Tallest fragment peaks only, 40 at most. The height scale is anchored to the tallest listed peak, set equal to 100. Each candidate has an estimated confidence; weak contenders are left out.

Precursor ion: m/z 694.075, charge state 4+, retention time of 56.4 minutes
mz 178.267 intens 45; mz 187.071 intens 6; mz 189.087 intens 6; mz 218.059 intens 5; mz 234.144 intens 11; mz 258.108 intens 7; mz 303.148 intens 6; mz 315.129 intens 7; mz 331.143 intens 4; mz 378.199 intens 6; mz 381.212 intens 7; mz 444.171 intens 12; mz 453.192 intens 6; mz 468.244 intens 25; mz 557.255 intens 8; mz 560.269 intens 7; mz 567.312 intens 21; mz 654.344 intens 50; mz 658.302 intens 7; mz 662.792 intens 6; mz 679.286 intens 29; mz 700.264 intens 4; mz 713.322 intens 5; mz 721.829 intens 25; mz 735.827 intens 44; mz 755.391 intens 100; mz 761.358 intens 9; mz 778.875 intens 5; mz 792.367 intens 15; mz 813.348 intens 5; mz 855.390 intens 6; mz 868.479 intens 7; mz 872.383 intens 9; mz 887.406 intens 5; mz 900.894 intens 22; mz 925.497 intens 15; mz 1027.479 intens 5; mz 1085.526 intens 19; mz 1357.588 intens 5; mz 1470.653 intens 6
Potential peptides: unidentified
Measured neutral mass: 2772.271 Da

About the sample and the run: Recorded for this sample: organism: Papio (baboon). The digestion used trypsin. Acquired on Orbitrap Fusion Lumos with HCD.